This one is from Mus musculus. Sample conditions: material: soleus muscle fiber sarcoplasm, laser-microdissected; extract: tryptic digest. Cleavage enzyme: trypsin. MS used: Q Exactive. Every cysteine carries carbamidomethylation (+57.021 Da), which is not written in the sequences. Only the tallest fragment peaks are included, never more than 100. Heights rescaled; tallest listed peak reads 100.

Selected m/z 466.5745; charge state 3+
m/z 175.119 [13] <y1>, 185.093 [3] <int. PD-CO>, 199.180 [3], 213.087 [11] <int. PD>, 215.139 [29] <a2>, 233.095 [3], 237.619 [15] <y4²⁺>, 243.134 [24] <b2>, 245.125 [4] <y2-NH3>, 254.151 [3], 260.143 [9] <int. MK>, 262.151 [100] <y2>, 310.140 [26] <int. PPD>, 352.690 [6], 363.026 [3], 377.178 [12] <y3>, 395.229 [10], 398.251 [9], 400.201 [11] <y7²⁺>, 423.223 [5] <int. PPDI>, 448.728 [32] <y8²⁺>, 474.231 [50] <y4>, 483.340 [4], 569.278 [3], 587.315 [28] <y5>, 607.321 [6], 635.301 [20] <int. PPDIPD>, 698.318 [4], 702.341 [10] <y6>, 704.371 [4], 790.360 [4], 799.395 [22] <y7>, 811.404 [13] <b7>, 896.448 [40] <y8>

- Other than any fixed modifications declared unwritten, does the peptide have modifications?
  No, none.

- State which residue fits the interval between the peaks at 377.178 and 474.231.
  Difference 97.053, in line with proline (P) (residue mass 97.053).

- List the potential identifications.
  LEMKPPDIPDSR (prob. 0.99)

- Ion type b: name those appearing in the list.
  b2 and b7.

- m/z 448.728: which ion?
  That peak, m/z 448.728, is y8²⁺: the last 8 residues (PPDIPDSR), charge 2+.

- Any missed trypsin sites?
  Count: 0.